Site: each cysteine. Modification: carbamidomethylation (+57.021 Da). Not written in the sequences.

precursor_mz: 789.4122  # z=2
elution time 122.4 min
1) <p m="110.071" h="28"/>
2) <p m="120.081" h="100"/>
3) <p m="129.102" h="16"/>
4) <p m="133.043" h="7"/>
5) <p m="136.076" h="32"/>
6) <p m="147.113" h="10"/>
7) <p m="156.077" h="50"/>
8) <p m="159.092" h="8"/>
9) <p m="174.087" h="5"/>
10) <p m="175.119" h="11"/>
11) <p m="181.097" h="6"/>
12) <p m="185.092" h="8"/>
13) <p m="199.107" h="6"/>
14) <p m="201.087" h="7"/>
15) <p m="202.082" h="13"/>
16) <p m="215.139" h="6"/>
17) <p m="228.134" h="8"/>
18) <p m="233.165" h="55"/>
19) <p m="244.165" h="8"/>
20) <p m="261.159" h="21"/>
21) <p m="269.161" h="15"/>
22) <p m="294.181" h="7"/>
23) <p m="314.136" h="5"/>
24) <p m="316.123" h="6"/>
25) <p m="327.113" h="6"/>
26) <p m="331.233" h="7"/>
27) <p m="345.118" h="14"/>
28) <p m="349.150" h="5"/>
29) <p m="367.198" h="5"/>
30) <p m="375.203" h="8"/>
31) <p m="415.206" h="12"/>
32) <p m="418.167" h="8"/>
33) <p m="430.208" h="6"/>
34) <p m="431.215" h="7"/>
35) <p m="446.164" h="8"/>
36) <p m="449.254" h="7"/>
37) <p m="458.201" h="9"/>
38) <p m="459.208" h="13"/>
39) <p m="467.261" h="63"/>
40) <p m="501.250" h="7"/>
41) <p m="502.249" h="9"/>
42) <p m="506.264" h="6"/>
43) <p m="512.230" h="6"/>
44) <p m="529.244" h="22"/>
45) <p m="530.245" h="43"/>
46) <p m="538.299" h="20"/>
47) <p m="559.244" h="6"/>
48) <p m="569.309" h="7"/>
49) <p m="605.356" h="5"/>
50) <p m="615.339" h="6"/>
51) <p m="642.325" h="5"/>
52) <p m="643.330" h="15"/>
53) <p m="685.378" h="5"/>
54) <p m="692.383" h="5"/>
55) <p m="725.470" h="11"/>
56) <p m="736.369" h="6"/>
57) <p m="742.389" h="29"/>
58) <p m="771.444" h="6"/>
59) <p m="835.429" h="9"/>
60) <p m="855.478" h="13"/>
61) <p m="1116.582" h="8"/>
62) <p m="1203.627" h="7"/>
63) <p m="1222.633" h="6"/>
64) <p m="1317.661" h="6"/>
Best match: FLNSGGFIGFAPTIH (prob. 0.99)
Modifications: none
Calculated monoisotopic mass: 1576.8038 Da
Cleavages seen: 9 of 14
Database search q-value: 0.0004
From protein: Multifunctional procollagen lysine hydroxylase and glycosyltransferase LH3 (Plod3, Q9R0E1)
Precursor neutral mass: 1576.810 Da
Specificity: one end was not made by the enzyme
Residues the ladder does not order: F1-L2, G5-F7, G9-F10, P12-T13
Identified fragments: 156.077 y1; 269.161 y2; 467.261 y4; 538.299 y5; 742.389 y7; 855.478 y8; 1116.582 y11; 1203.627 y12; 1317.661 y13; 261.159 b2; 375.203 b3; 449.254 y4-H2O; 501.250 b5-H2O; 233.165 a2; 174.087 int(NS-CO); 181.097 int(PT-H2O); 199.107 int(PT); 202.082 int(NS); 215.139 int(TI); 228.134 int(LN); 316.123 int(NSGG); 349.150 int(SGGF); 110.071 H immonium; 120.081 F immonium

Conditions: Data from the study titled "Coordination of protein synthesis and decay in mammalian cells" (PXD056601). Taxonomy: Mus musculus. The proteins were cleaved with trypsin. Spectra were acquired by HCD fragmentation; the instrument was Orbitrap Exploris 480.